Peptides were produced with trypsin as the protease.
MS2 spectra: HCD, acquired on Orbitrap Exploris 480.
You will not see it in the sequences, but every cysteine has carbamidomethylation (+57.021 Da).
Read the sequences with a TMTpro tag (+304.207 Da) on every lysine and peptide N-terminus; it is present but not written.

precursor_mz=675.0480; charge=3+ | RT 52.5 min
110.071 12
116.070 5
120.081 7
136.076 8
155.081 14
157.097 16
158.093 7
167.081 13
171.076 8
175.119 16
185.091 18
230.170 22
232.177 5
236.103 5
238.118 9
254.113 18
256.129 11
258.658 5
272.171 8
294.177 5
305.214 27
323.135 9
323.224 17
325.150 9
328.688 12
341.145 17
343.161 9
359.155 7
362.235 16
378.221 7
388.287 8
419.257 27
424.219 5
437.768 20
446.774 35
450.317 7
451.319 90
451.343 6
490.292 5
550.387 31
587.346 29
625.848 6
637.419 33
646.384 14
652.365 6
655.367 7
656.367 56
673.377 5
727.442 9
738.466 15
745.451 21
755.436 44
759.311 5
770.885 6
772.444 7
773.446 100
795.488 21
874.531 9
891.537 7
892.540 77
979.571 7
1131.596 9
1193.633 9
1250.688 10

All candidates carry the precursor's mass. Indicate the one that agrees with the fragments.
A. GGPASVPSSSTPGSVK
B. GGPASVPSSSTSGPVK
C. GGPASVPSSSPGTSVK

C (GGPASVPSSSPGTSVK). The matched b and y ions number 14 for A, 13 for B and 16 for C.

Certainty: 0.99
Peaks accounted for:
| m/z | ion |
|---|---|
| 155.08 | GP internal |
| 157.10 | PS-CO internal |
| 167.08 | PS-H2O internal |
| 185.09 | PS internal |
| 238.12 | PAS-H2O internal |
| 256.13 | PAS internal |
| 305.21 | intact tag |
| 343.16 | SPGT internal |
| 359.16 | PSSS internal |
| 362.24 | b1 |
| 419.26 | b2 |
| 437.77 | y6-H2O 2+ |
| 446.77 | y6 2+ |
| 451.32 | y1 |
| 490.29 | y7 2+ |
| 550.39 | y2 |
| 587.35 | b4 |
| 625.85 | y10 2+ |
| 637.42 | y3 |
| 656.37 | b5-H2O |
| 738.47 | y4 |
| 745.45 | a6 |
| 755.44 | b6-H2O |
| 773.45 | b6 |
| 795.49 | y5 |
| 874.53 | y6-H2O |
| 892.54 | y6 |
| 979.57 | y7 |
| 1131.60 | b10 |
| 1250.69 | y10 |